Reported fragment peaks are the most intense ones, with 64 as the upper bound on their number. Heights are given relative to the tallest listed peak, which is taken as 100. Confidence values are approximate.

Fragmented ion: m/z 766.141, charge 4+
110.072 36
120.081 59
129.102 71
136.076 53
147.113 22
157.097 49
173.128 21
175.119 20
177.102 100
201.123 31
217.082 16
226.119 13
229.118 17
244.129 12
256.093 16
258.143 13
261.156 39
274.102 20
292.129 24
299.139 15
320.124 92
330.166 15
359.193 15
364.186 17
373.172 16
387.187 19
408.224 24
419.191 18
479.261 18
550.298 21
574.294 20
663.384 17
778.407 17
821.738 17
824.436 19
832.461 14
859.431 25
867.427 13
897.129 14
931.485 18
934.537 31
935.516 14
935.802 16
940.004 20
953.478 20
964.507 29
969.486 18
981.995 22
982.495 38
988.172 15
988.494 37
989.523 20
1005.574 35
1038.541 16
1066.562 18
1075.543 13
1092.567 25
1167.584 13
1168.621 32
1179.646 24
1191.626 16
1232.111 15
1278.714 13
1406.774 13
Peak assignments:
147.113  y1 +K
261.156  y2 +N
408.224  y3 +F
479.261  y4 +A
550.298  y5 +A
663.384  y6 +I
778.407  y7 +D
964.507  y9 +SV
1092.567  y10 +Q
1191.626  y11 +V
981.995  y17^2
1038.541  y18^2 +I
1167.584  y20^2 +EE
1232.111  y21^2 +E
821.738  y21^3
859.431  y22^3 +L
897.129  y23^3 +L
157.097  b2 +VG
258.143  b3 +T
373.172  b4 +D
867.427  b15^2
244.129  y2-NH3
1075.543  y10-NH3
129.102  a2
201.123  internal-DL-CO
217.082  internal-TD
229.118  internal-DL
256.093  internal-GTD-H2O
274.102  internal-GTD
330.166  internal-TDL
387.187  internal-GTDL
110.072  imm. H
120.081  imm. F
982.495  y17^2 M+1
Potential peptides: {"VGTDLLEEEITKFEEHVQSVDIAAFNK": "firm"}
PTMs: none
Calculated mass: 3060.5292 Da
Intensity explained: 51%
Observed mass: 3060.535 Da

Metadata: The study covers Homo sapiens and Mus musculus. Recorded for this sample: strain: 4T1 (breast cancer cell line); material: exosomes from cell culture supernatant; extract: sequential ultracentrifugation, tryptic digest. Proteins were digested with trypsin. The spectra were recorded with HCD fragmentation.